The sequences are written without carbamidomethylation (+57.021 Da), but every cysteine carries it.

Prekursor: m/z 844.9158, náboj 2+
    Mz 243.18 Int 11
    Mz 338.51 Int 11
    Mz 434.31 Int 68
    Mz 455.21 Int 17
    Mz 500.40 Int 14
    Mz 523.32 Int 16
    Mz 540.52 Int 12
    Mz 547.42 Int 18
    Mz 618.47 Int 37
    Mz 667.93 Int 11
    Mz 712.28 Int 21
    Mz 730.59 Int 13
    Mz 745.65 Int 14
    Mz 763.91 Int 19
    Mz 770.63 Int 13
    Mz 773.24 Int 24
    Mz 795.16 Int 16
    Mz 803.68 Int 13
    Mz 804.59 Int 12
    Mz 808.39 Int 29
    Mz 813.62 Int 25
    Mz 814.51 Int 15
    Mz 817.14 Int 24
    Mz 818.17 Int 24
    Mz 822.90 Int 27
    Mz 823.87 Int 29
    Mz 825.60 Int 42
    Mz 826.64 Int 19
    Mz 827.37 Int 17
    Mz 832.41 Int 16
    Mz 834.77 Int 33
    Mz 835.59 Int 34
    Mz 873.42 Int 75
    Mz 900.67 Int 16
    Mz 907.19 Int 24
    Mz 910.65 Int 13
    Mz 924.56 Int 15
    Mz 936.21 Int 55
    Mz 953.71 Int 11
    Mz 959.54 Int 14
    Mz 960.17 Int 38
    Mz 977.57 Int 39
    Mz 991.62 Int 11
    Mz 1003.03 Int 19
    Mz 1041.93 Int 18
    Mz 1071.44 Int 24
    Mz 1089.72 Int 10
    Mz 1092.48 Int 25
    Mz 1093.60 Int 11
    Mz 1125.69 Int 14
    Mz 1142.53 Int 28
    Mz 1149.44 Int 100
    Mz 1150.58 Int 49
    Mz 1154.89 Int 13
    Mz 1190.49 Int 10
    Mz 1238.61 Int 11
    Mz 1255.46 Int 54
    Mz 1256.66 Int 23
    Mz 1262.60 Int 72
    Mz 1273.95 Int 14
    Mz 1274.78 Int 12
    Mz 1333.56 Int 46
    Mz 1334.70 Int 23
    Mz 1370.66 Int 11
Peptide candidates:
1) ANAVALGDCQAAIDATK (very strong, 99%)
Mods: only the fixed ones
Theoretical neutral mass: 1687.8199 Da
Error: -1.7 ppm
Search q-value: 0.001
Protein: Uncharacterized protein (M408DRAFT_332880, A0A0C2W4E4)
Species: Serendipita vermifera
Assignments:
434.31: y4+
547.42: y5+
618.47: y6+
977.57: y9+
1092.48: y10+
1149.44: y11+
1262.60: y12+
1333.56: y13+
540.52: b6+
712.28: b8+
1071.44: b11+
1142.53: b12+
1255.46: b13+
1370.66: b14+
959.54: y9-H2O+
523.32: b6-NH3+
1238.61: b13-NH3+
835.59: parent-H2O++
1093.60: y10+ 13C
1150.58: y11+ 13C
1256.66: b13+ 13C
1334.70: y13+ 13C

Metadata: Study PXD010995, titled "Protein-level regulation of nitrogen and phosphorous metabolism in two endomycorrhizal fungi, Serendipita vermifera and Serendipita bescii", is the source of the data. The analysed material came from Serendipita vermifera MAFF 305830. The sample: method: 2D LC-MS/MS, LTQ Orbitrap. Proteolytic enzyme: trypsin. Low-resolution MS/MS; allow 0.5 m/z on fragment masses.